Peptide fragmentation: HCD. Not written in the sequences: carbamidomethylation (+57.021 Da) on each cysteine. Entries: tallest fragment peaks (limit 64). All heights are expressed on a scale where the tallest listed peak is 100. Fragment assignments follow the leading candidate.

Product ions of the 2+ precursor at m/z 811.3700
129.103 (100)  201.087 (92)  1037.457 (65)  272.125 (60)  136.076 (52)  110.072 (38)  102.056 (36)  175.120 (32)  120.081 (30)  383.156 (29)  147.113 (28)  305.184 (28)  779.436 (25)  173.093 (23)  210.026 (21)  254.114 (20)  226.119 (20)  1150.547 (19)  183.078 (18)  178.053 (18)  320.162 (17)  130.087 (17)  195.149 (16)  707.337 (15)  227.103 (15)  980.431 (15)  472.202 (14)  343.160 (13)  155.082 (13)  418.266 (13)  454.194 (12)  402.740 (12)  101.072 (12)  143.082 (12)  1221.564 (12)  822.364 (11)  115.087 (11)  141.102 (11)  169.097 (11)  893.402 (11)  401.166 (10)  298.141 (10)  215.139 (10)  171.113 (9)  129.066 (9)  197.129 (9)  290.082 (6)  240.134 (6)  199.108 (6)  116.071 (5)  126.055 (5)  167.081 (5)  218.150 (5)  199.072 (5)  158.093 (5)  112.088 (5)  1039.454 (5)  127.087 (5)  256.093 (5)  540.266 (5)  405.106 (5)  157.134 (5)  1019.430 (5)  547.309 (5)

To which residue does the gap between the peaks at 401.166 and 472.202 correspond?
Observed difference: 71.036. Matching residue: alanine (A). Residue mass: 71.037.

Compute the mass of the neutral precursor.
It comes to 1620.725 Da, via (m/z − 1.00728) × 2.

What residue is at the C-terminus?
Lysine, i.e. K.

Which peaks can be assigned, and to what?
102.056 = a1 | 115.087 = internal AA-28 | 129.103 = y1-18 | 130.087 = y1-17 | 143.082 = internal AA | 147.113 = y1 | 171.113 = internal LG | 173.093 = a2 | 183.078 = b2-18 | 201.087 = b2 | 218.150 = y2 | 254.114 = b3-18 | 272.125 = b3 | 290.082 = internal CE | 305.184 = y3 | 343.160 = internal AAEA | 383.156 = b4-18 | 401.166 = b4 | 405.106 = internal DCE | 418.266 = y4 | 454.194 = b5-18 | 472.202 = b5 | 547.309 = y5 | 707.337 = y6 | 822.364 = y7 | 893.402 = y8 | 980.431 = y9 | 1019.430 = y10-18 | 1037.457 = y10 | 1150.547 = y11 | 1221.564 = y12

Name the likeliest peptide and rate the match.
  EAAEALGSADCELSAK, 0.99

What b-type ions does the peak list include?
b2, b3, b4 and b5.

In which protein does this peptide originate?
EF-hand domain-containing protein D2 (EFHD2, Q96C19), residues 43 to 58.

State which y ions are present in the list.
y1, y2, y3, y4, y5, y6, y7, y8, y9, y10, y11 and y12.